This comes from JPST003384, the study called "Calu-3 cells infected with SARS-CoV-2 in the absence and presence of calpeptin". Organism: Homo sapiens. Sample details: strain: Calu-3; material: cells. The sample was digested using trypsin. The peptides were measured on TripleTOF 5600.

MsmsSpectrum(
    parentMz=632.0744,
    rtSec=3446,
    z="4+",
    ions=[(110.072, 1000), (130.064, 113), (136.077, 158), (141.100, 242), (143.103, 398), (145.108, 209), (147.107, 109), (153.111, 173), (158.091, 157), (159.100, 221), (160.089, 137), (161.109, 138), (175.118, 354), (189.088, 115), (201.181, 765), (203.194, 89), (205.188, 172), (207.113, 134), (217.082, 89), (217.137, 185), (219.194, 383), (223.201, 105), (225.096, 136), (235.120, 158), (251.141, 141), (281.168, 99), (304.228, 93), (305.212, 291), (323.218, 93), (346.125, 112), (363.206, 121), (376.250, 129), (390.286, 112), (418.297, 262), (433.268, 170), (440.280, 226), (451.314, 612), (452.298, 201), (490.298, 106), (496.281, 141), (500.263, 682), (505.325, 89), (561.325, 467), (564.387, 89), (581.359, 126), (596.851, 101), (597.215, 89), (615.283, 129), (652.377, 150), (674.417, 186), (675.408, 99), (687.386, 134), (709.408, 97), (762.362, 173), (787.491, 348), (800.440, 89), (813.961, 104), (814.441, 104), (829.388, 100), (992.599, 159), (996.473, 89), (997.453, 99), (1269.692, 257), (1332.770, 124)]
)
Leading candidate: (itraq8)-QQILHSEEFLSFFDHSTR
Probability correct: 0.99
Modifications: an iTRAQ 8-plex tag on the N-terminus
Molecular formula: C107[13C]7H169N30[15N]O34
Protein match: Cytoplasmic dynein 1 intermediate chain 2 (DYNC1I2, Q13409)
Residues: 214-231
Observed mass: 2524.268 Da
Fragment annotation:
110.072 immonium H
158.091 y1-17
175.118 y1
305.212 tag ion
346.125 internal SEE
363.206 y3
433.268 b1
500.263 y4
561.325 b2
615.283 y5
674.417 b3
762.362 y6
787.491 b4
800.440 b11-17^2
996.473 y8
1269.692 b8